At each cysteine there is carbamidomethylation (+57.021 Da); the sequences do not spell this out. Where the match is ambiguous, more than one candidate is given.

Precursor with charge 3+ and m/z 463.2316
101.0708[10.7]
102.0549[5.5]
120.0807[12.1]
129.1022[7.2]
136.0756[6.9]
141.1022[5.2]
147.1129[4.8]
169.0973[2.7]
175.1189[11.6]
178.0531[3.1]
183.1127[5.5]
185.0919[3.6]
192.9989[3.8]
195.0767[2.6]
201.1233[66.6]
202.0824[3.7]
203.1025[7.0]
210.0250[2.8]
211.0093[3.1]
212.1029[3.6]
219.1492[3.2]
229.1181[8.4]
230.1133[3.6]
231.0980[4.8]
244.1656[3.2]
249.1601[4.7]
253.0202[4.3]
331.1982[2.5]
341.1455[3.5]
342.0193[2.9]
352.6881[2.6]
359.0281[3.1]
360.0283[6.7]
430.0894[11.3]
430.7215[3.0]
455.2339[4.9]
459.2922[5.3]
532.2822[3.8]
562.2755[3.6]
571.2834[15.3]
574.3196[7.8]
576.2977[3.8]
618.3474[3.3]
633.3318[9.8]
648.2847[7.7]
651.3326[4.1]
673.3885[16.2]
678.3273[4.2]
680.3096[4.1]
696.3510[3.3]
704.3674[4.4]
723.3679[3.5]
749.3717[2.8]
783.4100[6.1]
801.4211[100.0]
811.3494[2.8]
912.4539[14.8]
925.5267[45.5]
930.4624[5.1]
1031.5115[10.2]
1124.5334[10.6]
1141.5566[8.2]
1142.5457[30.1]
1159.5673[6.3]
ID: DLQTEPATNKDR (99%)
Chemical formula: C56H94N18O23
Monoisotopic mass: 1386.6739 Da
Precursor mass error: -0.7 ppm
Explained intensity: 59%
Bonds covered: 8 of 11
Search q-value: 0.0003
Observed mass: 1386.673 Da
Ion assignments: 101.0708 -> imm(Q); 102.0549 -> imm(E); 141.1022 -> int. PA-CO; 169.0973 -> int. PA; 175.1189 -> y1; 201.1233 -> a2; 203.1025 -> int. TE-CO; 212.1029 -> int. QT-H2O; 229.1181 -> b2; 230.1133 -> int. QT; 231.0980 -> int. TE; 352.6881 -> y6^2+; 532.2822 -> y4; 571.2834 -> y10-H2O^2+; 633.3318 -> y5; 704.3674 -> y6; 783.4100 -> y7-H2O; 801.4211 -> y7; 912.4539 -> y8-H2O; 930.4624 -> y8; 1031.5115 -> y9; 1141.5566 -> y10-H2O; 1142.5457 -> y10-NH3; 1159.5673 -> y10

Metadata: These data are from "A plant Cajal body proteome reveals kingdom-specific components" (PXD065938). The sample was taken from Nicotiana benthamiana. Conditions of this sample: material: leaf nuclear fractions and isolated Cajal bodies; extract: fluorescence-activated sorted nuclei and particles, crosslink reversed; method: label-free, Orbitrap Exploris 480, top20 HCD; pooled peak list. The protease used was trypsin. The peak lists were processed by MaxQuant, which moves fragments of known charge to their 1+ m/z.